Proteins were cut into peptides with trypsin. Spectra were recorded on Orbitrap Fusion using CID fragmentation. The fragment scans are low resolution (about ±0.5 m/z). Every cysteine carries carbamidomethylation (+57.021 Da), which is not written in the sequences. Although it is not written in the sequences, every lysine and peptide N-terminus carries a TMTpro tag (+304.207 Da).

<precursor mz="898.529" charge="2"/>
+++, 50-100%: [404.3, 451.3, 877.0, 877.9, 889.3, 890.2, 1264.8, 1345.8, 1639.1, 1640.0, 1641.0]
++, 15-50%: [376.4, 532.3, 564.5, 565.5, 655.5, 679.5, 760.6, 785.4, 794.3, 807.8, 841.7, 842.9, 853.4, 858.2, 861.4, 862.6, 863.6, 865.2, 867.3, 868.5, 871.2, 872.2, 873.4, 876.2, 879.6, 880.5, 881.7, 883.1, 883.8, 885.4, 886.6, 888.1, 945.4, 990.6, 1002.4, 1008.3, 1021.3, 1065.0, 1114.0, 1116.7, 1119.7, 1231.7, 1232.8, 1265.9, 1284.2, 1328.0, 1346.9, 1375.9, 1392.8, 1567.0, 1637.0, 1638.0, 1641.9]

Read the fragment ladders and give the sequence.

For precursor m/z 898.529 and charge 2+: neutral mass 1795.043 Da.

Reading the y ions from the C-terminus, with water plus a proton (19.018) as the start:
y1 451.3: +432.3 = K(+304.21)
y2 564.5: +113.2 = L/I
y(n) 1264.8: +700.3 = a gap that this step does not resolve
y(n) 1392.8: +128.0 = Q
Remaining mass between the last y ion and MH+: 403.3 = V with the terminal +304.21

From the N-terminus, the b series, with one proton (1.007) as its origin:
b1 404.3: +403.3 = V with the terminal +304.21
b2 532.3: +128.0 = Q
b4 760.6: +228.3 = a gap, perhaps D + L/I, or E + V, or M + P, or N + N
b6 990.6: +230.0 = a gap, perhaps D + D, or E + T, or M + V
b7 1119.7: +129.1 = E
b8 1232.8: +113.1 = L/I
b9 1345.8: +113.0 = L/I
Final b -> MH+ less water: 432.2 = K(+304.21)

Sequence with mass gaps: VQ[228.3][230.0]ELLK. Leu and Ile weigh the same, so both are written L.

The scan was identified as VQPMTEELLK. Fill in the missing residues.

The gap of 228.3 is PM, calculated 228.093.
The gap of 230.0 is TE, calculated 230.090.
Peptide mass: 1795.041 Da (calculated).

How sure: almost certain, 99%
What each peak is: a1 (376.4) | b1 (404.3) | y1 (451.3) | b2 (532.3) | y2 (564.5) | y2+i (565.5) | b4 (760.6) | prec-H2O^2 (889.3) | b6 (990.6) | b7 (1119.7) | b8 (1232.8) | y8 (1264.8) | y8+i (1265.9) | b9 (1345.8) | b9+i (1346.9) | y9-NH3 (1375.9) | y9 (1392.8)